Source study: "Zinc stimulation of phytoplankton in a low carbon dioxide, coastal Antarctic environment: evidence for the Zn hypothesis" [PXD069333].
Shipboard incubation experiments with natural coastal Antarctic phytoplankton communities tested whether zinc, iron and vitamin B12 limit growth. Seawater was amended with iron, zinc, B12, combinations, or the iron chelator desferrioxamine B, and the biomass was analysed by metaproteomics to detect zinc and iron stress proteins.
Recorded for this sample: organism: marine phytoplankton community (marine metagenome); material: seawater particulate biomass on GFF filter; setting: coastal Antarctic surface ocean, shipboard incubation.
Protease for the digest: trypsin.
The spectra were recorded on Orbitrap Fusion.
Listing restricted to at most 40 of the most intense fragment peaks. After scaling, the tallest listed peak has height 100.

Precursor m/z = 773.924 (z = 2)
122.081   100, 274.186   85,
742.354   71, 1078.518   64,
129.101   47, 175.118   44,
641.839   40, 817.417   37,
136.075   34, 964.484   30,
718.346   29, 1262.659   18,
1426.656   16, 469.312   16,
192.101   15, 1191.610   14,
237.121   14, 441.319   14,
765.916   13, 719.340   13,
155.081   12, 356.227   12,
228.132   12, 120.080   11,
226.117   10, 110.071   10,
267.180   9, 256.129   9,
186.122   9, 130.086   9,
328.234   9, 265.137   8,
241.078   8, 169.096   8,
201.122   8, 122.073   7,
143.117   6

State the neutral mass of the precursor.
The m/z less the proton mass (1.00728), all multiplied by 2, is 1545.833 Da.

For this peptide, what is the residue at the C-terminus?
Arginine (R).

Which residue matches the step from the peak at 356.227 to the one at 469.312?
The gap amounts to 113.085; the matching residue is leucine or isoleucine (L/I) at residue mass 113.084.

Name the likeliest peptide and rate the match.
{"KGVAINFVTNNDVR": 0.90}

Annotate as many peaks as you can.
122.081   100 ?, 274.186   85 y2,
742.354   71 ?, 1078.518   64 y9,
129.101   47 ?, 175.118   44 y1,
641.839   40 ?, 817.417   37 y7,
136.075   34 ?, 964.484   30 y8,
718.346   29 y6, 1262.659   18 y11,
1426.656   16 ?, 469.312   16 b5,
192.101   15 ?, 1191.610   14 y10,
237.121   14 ?, 441.319   14 a5,
765.916   13 ?, 719.340   13 ?,
155.081   12 ?, 356.227   12 b4,
228.132   12 internal-IN, 120.080   11 imm(F),
226.117   10 ?, 110.071   10 ?,
267.180   9 b3-H2O, 256.129   9 ?,
186.122   9 b2, 130.086   9 ?,
328.234   9 a4, 265.137   8 ?,
241.078   8 ?, 169.096   8 b2-NH3,
201.122   8 internal-VT, 122.073   7 ?,
143.117   6 ?